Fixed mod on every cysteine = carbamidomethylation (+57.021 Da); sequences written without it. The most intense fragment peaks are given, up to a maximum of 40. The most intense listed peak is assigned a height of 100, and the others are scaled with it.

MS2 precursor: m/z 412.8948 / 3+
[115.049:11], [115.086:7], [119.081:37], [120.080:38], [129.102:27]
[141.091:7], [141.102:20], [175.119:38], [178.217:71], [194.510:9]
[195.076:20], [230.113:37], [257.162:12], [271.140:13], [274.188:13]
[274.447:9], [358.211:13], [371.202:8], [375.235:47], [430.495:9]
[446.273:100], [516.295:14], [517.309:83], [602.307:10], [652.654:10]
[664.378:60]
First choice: TQTK[GG]FAATVR
Probability: 0.99
Not ruled out: n/a
Mods: a diglycine remnant of ubiquitin on K4 | Monoisotopic mass: 1235.6622 Da | Precursor error: +0.3 ppm | Backbone bonds with an ion: 7 of 9 | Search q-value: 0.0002 | Measured neutral mass: 1235.663 Da | Stretches of unproven order: T1-Q2, T3-K4
Assignments: 175.119 = y1, 274.188 = y2, 375.235 = y3, 446.273 = y4, 517.309 = y5, 664.378 = y6, 230.113 = b2, 257.162 = y2-NH3, 358.211 = y3-NH3, 120.080 = immonium F

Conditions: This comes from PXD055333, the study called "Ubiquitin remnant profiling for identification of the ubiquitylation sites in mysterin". Species: Homo sapiens. Recorded for this sample: strain: HEK293T; material: cells; extract: K-ε-GG ubiquitin remnant peptide enrichment. The proteins had been digested by trypsin. Acquisition: HCD on Orbitrap Fusion Lumos.